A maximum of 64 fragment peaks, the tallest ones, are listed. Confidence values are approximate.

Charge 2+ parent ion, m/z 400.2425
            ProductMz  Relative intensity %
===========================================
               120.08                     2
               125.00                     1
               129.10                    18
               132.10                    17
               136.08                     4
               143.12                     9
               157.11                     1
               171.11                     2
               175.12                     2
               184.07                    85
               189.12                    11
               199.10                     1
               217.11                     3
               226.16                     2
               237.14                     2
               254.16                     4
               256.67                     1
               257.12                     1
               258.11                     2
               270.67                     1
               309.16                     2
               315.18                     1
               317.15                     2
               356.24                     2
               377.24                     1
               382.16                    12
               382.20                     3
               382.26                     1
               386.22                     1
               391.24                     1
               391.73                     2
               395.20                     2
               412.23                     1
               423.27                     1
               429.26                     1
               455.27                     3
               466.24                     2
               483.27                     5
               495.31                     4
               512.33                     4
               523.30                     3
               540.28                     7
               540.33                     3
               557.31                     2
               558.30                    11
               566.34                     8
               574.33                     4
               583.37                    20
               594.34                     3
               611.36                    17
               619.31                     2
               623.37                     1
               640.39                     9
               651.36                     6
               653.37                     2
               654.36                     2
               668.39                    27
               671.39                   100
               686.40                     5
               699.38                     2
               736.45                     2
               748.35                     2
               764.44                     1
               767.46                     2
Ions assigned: 132.10 y(1), 189.12 y(2), 574.33 y(6), 671.39 y(7), 226.16 b(2), 382.26 b(3), 540.33 b(5), 270.67 b(5)²⁺, 611.36 b(6), 668.39 b(7), 171.11 y(2)-H2O, 557.31 y(6)-NH3, 653.37 y(7)-H2O, 654.36 y(7)-NH3, 523.30 b(5)-NH3, 594.34 b(6)-NH3, 651.36 b(7)-NH3, 512.33 a(5), 583.37 a(6), 640.39 a(7), 391.24 prec-H2O²⁺, 391.73 prec-NH3²⁺, 254.16 internal-PR, 315.18 internal-RSA, 412.23 internal-PRSA, 483.27 internal-PRSAA
Hits:
1. KPRSAAGL - confident
Error: -0.9 ppm; Species: Homo sapiens; Precursor neutral mass: 798.470 Da

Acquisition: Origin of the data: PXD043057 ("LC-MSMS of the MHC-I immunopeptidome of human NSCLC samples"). Organism of origin: Homo sapiens. The sample: material: lung tumor tissue; clinical group: non-small cell lung carcinoma; extract: MHC class I immunoprecipitation (W6/32), eluted peptides. No protease step here; the peptides were measured undigested. Acquisition instrument: orbitrap.